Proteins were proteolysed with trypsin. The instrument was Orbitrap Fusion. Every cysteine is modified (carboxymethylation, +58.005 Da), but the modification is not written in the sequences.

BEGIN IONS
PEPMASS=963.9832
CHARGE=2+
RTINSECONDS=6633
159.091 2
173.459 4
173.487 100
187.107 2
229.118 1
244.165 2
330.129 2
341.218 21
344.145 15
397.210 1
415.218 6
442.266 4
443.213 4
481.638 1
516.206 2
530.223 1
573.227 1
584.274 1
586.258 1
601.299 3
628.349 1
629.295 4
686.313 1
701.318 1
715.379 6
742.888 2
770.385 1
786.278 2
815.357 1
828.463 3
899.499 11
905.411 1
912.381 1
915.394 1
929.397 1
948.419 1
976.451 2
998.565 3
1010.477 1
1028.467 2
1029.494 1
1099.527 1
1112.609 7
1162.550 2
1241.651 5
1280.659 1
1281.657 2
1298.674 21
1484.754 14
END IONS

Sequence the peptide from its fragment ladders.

The precursor, m/z 963.9832 with charge state 2+, has neutral mass 1925.952 Da.

Here is the y series, read from the C-terminus and starting from water plus a proton (19.018):
y2 244.165: +225.147 = a gap that could be K + P
y3 341.218: +97.053 = P
y4 442.266: +101.048 = T
y5 628.349: +186.083 = W
y6 715.379: +87.030 = S
y7 828.463: +113.084 = L/I
y8 899.499: +71.036 = A
y9 998.565: +99.066 = V
y10 1112.609: +114.044 = N
y11 1241.651: +129.042 = E
y12 1298.674: +57.023 = G
y13 1484.754: +186.080 = W
Beyond the last y ion, up to the whole peptide (MH+): 442.21 = an open gap

The b ladder begins at 1.007 (a proton) and is read from the N-terminus:
b2 229.118: +228.111 = a gap that could be D + L/I, or E + V, or M + P
b3 344.145: +115.027 = D
b4 443.213: +99.068 = V
b5 629.295: +186.082 = W
b6 686.313: +57.018 = G
b7 815.357: +129.044 = E
b8 929.397: +114.040 = N
b9 1028.467: +99.070 = V

Combined: {228.111}DVWGENVALSWTP{225.147}. These steps give only the mass of each gap. L is written for L/I.

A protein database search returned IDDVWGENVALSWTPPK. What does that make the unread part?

ID weighs 228.111, for the gap of 228.111.
PK weighs 225.148, for the gap of 225.147.
The whole peptide comes to 1925.952 Da, against 1925.952 measured.

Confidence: 99%
Peak assignments: 159.091 -> immonium W, 229.118 -> b2, 244.165 -> y2, 330.129 -> int DDV, 341.218 -> y3, 344.145 -> b3, 415.218 -> a4, 442.266 -> y4, 443.213 -> b4, 516.206 -> int DDVW, 601.299 -> a5, 628.349 -> y5, 629.295 -> b5, 686.313 -> b6, 715.379 -> y6, 742.888 -> y13++, 815.357 -> b7, 828.463 -> y7, 899.499 -> y8, 912.381 -> b8-NH3, 929.397 -> b8, 998.565 -> y9, 1028.467 -> b9, 1112.609 -> y10, 1241.651 -> y11, 1280.659 -> y12-H2O, 1281.657 -> y12-NH3, 1298.674 -> y12, 1484.754 -> y13